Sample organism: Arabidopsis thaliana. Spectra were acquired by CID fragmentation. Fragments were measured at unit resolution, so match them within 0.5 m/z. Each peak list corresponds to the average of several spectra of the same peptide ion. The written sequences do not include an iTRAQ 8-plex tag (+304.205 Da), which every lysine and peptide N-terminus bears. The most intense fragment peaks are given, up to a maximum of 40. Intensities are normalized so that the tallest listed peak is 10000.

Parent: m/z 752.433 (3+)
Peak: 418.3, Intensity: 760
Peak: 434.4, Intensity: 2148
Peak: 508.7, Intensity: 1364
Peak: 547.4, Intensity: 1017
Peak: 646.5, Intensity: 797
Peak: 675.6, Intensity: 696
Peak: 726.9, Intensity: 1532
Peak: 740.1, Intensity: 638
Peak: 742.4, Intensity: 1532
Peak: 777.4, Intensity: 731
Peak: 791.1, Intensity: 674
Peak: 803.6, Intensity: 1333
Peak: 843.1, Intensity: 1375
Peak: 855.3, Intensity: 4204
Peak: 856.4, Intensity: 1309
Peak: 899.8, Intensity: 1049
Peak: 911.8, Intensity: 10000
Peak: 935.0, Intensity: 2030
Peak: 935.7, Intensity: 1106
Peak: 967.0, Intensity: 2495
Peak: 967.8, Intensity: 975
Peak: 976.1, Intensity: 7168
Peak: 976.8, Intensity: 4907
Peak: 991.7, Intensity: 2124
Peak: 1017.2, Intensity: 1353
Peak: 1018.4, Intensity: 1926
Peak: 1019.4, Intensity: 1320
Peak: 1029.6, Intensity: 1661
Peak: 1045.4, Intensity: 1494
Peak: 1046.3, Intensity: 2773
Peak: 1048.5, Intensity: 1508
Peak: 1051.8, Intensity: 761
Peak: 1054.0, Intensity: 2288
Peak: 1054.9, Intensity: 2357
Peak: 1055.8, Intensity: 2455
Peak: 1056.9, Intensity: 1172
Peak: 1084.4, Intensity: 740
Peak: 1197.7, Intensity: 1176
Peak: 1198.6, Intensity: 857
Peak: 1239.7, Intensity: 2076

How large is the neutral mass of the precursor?
From (m/z − 1.00728) × 3 we get 2254.277 Da.

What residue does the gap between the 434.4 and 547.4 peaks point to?
The distance between the peaks is 113.0, which fits the residue mass of leucine or isoleucine (L/I), 113.1.

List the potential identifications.
#1 ELGAGQRPLPETMIALVR (very high)

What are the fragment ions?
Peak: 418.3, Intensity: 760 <?>
Peak: 434.4, Intensity: 2148 <b1>
Peak: 508.7, Intensity: 1364 <y13^3+ or b7^2+>
Peak: 547.4, Intensity: 1017 <b2>
Peak: 646.5, Intensity: 797 <?>
Peak: 675.6, Intensity: 696 <b4>
Peak: 726.9, Intensity: 1532 <b11^2+>
Peak: 740.1, Intensity: 638 <?>
Peak: 742.4, Intensity: 1532 <?>
Peak: 777.4, Intensity: 731 <b12^2+>
Peak: 791.1, Intensity: 674 <y14^2+>
Peak: 803.6, Intensity: 1333 <y7>
Peak: 843.1, Intensity: 1375 <b13^2+>
Peak: 855.3, Intensity: 4204 <y16^2+>
Peak: 856.4, Intensity: 1309 <?>
Peak: 899.8, Intensity: 1049 <b14^2+>
Peak: 911.8, Intensity: 10000 <y17^2+>
Peak: 935.0, Intensity: 2030 <b15^2+>
Peak: 935.7, Intensity: 1106 <?>
Peak: 967.0, Intensity: 2495 <?>
Peak: 967.8, Intensity: 975 <?>
Peak: 976.1, Intensity: 7168 <?>
Peak: 976.8, Intensity: 4907 <?>
Peak: 991.7, Intensity: 2124 <b16^2+>
Peak: 1017.2, Intensity: 1353 <?>
Peak: 1018.4, Intensity: 1926 <?>
Peak: 1019.4, Intensity: 1320 <?>
Peak: 1029.6, Intensity: 1661 <y9>
Peak: 1045.4, Intensity: 1494 <?>
Peak: 1046.3, Intensity: 2773 <?>
Peak: 1048.5, Intensity: 1508 <?>
Peak: 1051.8, Intensity: 761 <?>
Peak: 1054.0, Intensity: 2288 <?>
Peak: 1054.9, Intensity: 2357 <?>
Peak: 1055.8, Intensity: 2455 <?>
Peak: 1056.9, Intensity: 1172 <?>
Peak: 1084.4, Intensity: 740 <?>
Peak: 1197.7, Intensity: 1176 <?>
Peak: 1198.6, Intensity: 857 <?>
Peak: 1239.7, Intensity: 2076 <y11>